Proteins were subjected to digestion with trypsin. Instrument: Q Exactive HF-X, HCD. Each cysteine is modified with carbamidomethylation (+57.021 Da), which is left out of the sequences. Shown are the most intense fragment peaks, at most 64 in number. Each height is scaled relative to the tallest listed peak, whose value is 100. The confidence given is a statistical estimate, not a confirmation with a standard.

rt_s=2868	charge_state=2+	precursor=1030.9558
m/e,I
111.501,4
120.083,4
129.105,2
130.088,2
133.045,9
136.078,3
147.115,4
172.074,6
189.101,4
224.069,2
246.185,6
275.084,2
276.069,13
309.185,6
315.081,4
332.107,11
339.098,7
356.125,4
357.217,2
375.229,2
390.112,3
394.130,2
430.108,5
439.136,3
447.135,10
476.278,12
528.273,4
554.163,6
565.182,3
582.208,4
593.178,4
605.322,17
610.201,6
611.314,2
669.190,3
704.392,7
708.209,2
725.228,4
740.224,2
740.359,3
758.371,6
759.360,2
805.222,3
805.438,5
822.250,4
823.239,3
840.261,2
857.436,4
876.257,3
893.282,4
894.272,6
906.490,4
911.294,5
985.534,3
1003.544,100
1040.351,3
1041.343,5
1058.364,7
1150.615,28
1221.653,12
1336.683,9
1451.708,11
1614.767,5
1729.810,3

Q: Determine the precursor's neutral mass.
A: Applying (m/z − 1.00728) × 2 yields 2059.897 Da.

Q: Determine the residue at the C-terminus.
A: K (lysine).

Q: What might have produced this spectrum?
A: GNCDYDDAFPTTVETEVK 99%

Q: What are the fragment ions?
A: {"147.115": "y(1) +K", "246.185": "y(2) +V", "375.229": "y(3) +E", "476.278": "y(4) +T", "605.322": "y(5) +E", "704.392": "y(6) +V", "805.438": "y(7) +T", "906.490": "y(8) +T", "1003.544": "y(9) +P", "1150.615": "y(10) +F", "1221.653": "y(11) +A", "1336.683": "y(12) +D", "1451.708": "y(13) +D", "1614.767": "y(14) +Y", "1729.810": "y(15) +D", "172.074": "b(2) +GN", "332.107": "b(3) +C", "447.135": "b(4) +D", "610.201": "b(5) +Y", "725.228": "b(6) +D", "840.261": "b(7) +D", "911.294": "b(8) +A", "1058.364": "b(9) +F", "129.105": "y(1)-H2O", "130.088": "y(1)-NH3", "357.217": "y(3)-H2O", "985.534": "y(9)-H2O", "315.081": "b(3)-NH3", "430.108": "b(4)-NH3", "593.178": "b(5)-NH3", "708.209": "b(6)-NH3", "822.250": "b(7)-H2O", "823.239": "b(7)-NH3", "893.282": "b(8)-H2O", "894.272": "b(8)-NH3", "1040.351": "b(9)-H2O", "1041.343": "b(9)-NH3", "582.208": "a(5)", "275.084": "int NC", "276.069": "int CD", "390.112": "int NCD", "394.130": "int DYD", "439.136": "int CDY", "528.273": "int PTTVE", "554.163": "int CDYD", "120.083": "imm. F", "133.045": "imm. C(cam)", "136.078": "imm. Y"}

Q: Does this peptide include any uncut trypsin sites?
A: Missed sites: 0.